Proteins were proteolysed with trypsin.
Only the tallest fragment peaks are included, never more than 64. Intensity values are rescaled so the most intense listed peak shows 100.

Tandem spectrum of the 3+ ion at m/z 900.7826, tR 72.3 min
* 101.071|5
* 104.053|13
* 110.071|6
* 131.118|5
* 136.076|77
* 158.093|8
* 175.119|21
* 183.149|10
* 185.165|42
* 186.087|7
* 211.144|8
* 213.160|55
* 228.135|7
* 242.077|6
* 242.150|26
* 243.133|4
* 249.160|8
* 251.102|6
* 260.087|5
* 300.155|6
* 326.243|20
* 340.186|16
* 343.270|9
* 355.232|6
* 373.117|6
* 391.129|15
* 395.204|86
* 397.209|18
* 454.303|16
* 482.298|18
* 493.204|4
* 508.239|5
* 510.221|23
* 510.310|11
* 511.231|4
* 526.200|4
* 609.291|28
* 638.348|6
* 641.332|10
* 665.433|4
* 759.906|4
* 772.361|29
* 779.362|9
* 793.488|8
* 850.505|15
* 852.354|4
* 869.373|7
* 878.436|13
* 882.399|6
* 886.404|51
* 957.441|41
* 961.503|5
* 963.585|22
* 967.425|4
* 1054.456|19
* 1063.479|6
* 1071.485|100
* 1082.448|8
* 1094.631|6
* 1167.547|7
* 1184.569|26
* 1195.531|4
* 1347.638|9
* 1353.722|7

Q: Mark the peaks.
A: 1071.49 (y9) | 395.20 (y3) | 136.08 (Y immonium) | 213.16 (b2) | 886.40 (y7) | 185.17 (a2) | 957.44 (y8) | 772.36 (y6) | 1184.57 (y10) | 242.15 (internal LQ) | 963.59 (b9) | 175.12 (y1) | 326.24 (b3) | 1054.46 (y9-NH3) | 397.21 (internal PLEG) | 340.19 (internal PLE) | 454.30 (b4) | 850.51 (b8) | 391.13 (internal MGSD) | 104.05 (M immonium) | 641.33 (internal PLEGIM) | 183.15 (internal PL-CO) | 1347.64 (y11) | 211.14 (internal PL) | 158.09 (y1-NH3) | 793.49 (b7) | 228.14 (internal IN) | 1353.72 (b13) | 1167.55 (y10-NH3) | 186.09 (internal NA) | 869.37 (y15^2) | 355.23 (internal ILQ) | 1094.63 (b10) | 242.08 (internal GSD-H2O) | 300.16 (internal LEG) | 260.09 (internal GSD) | 101.07 (Q immonium) | 243.13 (internal LE) | 493.20 (y4-NH3)

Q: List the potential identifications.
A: VILQPLEGIMGSDYINANYVDGYR - firm, 99%

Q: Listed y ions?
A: y1, y3, y6, y7, y8, y9, y10, y11 and y15.